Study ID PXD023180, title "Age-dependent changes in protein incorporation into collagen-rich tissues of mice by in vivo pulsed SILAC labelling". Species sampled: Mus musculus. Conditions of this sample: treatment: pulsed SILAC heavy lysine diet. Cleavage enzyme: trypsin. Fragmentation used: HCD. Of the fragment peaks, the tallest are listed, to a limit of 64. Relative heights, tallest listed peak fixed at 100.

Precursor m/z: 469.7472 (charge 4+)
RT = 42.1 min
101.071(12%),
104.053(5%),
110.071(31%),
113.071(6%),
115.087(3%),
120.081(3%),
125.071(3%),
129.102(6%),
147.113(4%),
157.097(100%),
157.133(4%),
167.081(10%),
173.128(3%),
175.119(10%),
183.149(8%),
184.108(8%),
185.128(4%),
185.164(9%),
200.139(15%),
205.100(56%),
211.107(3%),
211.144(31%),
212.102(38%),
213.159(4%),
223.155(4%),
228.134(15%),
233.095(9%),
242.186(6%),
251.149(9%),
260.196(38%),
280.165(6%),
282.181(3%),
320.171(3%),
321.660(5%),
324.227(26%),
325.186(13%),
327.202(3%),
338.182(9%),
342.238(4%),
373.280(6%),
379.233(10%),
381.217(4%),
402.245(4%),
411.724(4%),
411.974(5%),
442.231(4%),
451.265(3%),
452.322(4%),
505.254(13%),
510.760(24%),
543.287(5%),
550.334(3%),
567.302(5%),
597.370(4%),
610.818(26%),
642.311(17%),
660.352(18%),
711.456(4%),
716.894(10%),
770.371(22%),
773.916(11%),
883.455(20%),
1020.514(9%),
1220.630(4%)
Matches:
1. TMPNLVSLHLQHCNIR | 0.99
Elemental formula: C80H134N26O22S2 | Calculated mass: 1874.9607 Da | Error: -0.6 ppm | Explained intensity: 46% | Bonds covered: 13 of 15 | Protein's organism: Mus musculus | Observed mass: 1874.960 Da | Residues whose order the peaks leave open: T1-M2, N14-I15
Labelled peaks:
- y1, 175.119
- y3, 402.245
- y4, 505.254
- y5, 642.311
- y5++, 321.660
- y6, 770.371
- y7, 883.455
- y7++, 442.231
- y8, 1020.514
- y8++, 510.760
- y9++, 567.302
- y10, 1220.630
- y10++, 610.818
- y11++, 660.352
- y12++, 716.894
- y13++, 773.916
- y14++++, 411.724
- b2, 233.095
- a2, 205.100
- int SLH-H2O, 320.171
- int PNL, 325.186
- int NLV, 327.202
- int SLH, 338.182
- int SLHL, 451.265
- immonium Q, 101.071
- immonium M, 104.053
- immonium H, 110.071
- y14++++ isotope, 411.974